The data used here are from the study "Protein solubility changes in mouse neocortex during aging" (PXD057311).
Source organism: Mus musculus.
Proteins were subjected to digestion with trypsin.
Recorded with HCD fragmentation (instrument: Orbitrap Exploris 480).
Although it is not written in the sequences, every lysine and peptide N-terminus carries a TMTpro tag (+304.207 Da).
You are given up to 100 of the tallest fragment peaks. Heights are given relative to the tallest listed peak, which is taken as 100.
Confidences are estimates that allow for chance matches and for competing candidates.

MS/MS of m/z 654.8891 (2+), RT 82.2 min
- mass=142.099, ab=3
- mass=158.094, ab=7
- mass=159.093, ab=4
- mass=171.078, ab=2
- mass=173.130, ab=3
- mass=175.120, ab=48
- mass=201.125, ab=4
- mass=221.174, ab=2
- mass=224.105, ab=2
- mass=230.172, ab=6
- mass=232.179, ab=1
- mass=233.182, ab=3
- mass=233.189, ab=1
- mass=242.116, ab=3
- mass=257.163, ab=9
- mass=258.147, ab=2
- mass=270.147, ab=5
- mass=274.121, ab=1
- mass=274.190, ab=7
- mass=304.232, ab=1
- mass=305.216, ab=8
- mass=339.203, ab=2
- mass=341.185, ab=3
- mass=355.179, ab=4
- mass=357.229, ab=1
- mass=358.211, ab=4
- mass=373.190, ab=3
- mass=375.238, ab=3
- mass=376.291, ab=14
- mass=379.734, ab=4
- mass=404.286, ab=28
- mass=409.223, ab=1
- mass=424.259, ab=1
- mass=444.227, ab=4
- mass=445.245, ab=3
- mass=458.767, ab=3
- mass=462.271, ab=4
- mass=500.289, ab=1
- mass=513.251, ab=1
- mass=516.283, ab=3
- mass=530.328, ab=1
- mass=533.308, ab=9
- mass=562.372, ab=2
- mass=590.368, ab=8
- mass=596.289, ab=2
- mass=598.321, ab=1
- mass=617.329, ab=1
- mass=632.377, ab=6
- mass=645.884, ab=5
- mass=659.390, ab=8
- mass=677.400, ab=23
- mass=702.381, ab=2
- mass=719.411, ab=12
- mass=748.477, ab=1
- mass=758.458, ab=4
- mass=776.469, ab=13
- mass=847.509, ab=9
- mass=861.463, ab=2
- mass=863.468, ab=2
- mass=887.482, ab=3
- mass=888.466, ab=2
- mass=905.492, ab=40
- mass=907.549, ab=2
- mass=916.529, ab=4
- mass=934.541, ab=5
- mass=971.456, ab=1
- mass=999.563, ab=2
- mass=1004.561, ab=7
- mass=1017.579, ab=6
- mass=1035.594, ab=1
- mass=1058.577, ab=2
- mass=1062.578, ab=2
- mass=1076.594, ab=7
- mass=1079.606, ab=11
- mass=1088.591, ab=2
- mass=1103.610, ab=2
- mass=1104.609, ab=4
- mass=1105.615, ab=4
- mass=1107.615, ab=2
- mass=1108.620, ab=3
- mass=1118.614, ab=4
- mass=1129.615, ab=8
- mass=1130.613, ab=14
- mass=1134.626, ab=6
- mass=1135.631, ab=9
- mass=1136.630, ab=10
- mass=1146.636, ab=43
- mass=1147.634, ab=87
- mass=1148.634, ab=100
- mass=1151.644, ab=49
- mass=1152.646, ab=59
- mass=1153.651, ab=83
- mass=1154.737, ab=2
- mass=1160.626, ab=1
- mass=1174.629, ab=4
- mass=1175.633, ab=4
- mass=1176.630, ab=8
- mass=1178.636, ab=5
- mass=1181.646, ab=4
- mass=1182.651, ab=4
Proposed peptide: VWSVASTVR (high)
PTMs: only the fixed ones
Theoretical neutral mass: 1307.7522 Da
Error: +8.7 ppm
Intensity explained: 34%
Bonds covered: 8 of 8
Neutral mass: 1307.764 Da
Stretches of unproven order: none
What each peak is: 158.09 [y1-NH3], 159.09 [imm(W)], 175.12 [y1], 257.16 [y2-NH3], 258.15 [int. SVA], 274.19 [y2], 305.22 [cleaved tag], 355.18 [int. WSV-H2O], 357.23 [y3-H2O], 358.21 [y3-NH3], 373.19 [int. WSV], 375.24 [y3], 376.29 [a1], 404.29 [b1], 444.23 [int. WSVA], 445.25 [y4-NH3], 462.27 [y4], 516.28 [y5-NH3], 533.31 [y5], 562.37 [a2], 590.37 [b2], 632.38 [y6], 645.88 [p-H2O^2+], 659.39 [b3-H2O], 677.40 [b3], 702.38 [y7-NH3], 719.41 [y7], 748.48 [a4], 758.46 [b4-H2O], 776.47 [b4], 847.51 [b5], 887.48 [y8-H2O], 888.47 [y8-NH3], 905.49 [y8], 916.53 [b6-H2O], 934.54 [b6], 1017.58 [b7-H2O], 1035.59 [b7]